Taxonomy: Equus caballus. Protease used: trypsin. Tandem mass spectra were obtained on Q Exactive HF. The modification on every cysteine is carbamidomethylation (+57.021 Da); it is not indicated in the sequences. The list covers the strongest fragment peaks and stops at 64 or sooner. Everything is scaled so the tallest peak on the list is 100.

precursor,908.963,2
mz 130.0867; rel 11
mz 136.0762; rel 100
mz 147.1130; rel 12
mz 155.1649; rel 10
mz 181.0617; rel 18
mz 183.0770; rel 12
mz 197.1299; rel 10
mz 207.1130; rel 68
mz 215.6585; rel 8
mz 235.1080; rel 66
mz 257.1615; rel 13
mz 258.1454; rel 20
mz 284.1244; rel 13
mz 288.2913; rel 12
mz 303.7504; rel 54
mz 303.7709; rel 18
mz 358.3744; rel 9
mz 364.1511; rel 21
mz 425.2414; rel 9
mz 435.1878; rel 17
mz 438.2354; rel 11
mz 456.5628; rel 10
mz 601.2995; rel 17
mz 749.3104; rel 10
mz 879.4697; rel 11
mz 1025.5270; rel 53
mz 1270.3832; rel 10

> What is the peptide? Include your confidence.
AYEAQTKPVLDYYQK
Certainty: 99%
Lower-ranked matches: none found

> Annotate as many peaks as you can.
y1 at 147.1130, y3 at 438.2354, y4 at 601.2995, y8 at 1025.5270, b2 at 235.1080, b3 at 364.1511, b4 at 435.1878, y1-NH3 at 130.0867, y2-H2O at 257.1615, y2-NH3 at 258.1454, a2 at 207.1130, internal-PV at 197.1299, internal-PVLD at 425.2414, Y immonium at 136.0762

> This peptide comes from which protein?
Adenylate kinase 3 (K9K2E4), residues 155 to 169.

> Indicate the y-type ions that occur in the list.
y1, y3, y4 and y8.